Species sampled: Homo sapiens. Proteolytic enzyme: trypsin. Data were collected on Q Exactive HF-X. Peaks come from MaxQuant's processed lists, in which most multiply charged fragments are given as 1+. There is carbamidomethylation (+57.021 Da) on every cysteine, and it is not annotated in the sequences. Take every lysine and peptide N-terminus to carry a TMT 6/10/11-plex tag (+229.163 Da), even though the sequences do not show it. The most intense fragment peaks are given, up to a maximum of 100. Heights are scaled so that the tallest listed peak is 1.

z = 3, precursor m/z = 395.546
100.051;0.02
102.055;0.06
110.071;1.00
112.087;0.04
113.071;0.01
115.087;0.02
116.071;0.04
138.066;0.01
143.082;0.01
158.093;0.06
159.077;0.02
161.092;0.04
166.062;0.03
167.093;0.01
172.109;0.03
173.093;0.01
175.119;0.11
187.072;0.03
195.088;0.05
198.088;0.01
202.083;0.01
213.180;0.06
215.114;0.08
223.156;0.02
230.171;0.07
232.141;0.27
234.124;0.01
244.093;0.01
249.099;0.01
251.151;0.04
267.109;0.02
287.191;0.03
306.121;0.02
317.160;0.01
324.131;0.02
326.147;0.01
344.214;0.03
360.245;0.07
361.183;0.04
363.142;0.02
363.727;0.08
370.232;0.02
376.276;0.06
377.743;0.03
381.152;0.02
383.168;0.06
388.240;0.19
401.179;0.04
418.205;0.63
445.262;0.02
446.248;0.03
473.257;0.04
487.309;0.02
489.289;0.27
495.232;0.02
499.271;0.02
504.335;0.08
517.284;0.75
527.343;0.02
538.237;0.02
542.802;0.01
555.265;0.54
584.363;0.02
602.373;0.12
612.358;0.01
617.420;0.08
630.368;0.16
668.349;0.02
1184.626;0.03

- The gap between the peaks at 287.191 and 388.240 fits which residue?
  Spacing 101.049 -> threonine (T), residue mass 101.048.

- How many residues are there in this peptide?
  The peptide is 9 residues long.

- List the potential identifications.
  GTEIHGQ(+0.98)GR [99%]

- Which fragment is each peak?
  H immonium (110.071); b_3 (517.284); y_4 (418.205); y_5 (555.265); a_3 (489.289); y_2 (232.141); b_2 (388.240); b_4 (630.368); a_4 (602.373); y_1 (175.119); y_2-NH3 (215.114); a_2 (360.245); whole tag (230.171); y_1-NH3 (158.093); E immonium (102.055); int(HG) (195.088); y_4-NH3 (401.179); y_3 (361.183); int(IH) (251.151); R-NH3 immonium (112.087); b_1 (287.191); int(GQ(+0.98)) (187.072); parent (1184.626); int(IH-CO) (223.156); y_5-NH3 (538.237); y_6 (668.349); b_2-H2O (370.232); int(HGQ(+0.98)G) (381.152); b_3-H2O (499.271); int(GQ(+0.98)-CO) (159.077); int(HGQ(+0.98)) (324.131); int(HG-CO) (167.093); b_4-H2O (612.358); int(GQ(+0.98)G) (244.093)

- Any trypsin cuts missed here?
  No missed cleavages.